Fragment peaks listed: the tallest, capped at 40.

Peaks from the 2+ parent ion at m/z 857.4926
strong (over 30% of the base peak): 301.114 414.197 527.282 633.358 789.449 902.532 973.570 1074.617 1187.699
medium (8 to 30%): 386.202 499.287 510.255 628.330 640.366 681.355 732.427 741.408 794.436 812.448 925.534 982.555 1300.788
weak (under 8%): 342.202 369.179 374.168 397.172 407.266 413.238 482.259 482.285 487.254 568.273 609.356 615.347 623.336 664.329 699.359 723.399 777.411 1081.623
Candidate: NADIIITALGVPEFLK, 99%
PTMs: none | Formula: C80H132N18O23 | Explained intensity: 92% | Residues whose order the peaks leave open: N1-D3, P12-E13, F14-K16
Annotation:
| m/z | ion |
|---|---|
| 301.11 | b3 |
| 342.20 | internal DII |
| 374.17 | internal PEF |
| 386.20 | a4 |
| 397.17 | b4-17 |
| 407.27 | y3 |
| 413.24 | internal ADII |
| 414.20 | b4 |
| 487.25 | internal PEFL |
| 499.29 | a5 |
| 510.26 | b5-17 |
| 527.28 | b5 |
| 615.35 | y5-18 |
| 623.34 | b6-17 |
| 633.36 | y5 |
| 640.37 | b6 |
| 723.40 | b7-18 |
| 732.43 | y6 |
| 741.41 | b7 |
| 789.45 | y7 |
| 794.44 | b8-18 |
| 812.45 | b8 |
| 902.53 | y8 |
| 925.53 | b9 |
| 973.57 | y9 |
| 982.56 | b10 |
| 1074.62 | y10 |
| 1081.62 | b11 |
| 1187.70 | y11 |
| 1300.79 | y12 |

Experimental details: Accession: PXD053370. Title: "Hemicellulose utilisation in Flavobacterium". The sample comes from Flavobacterium sp. F52. The sample: material: whole cells; medium: minimal A medium with glucose. Digestion protease: trypsin. Analysis was carried out on Orbitrap Fusion.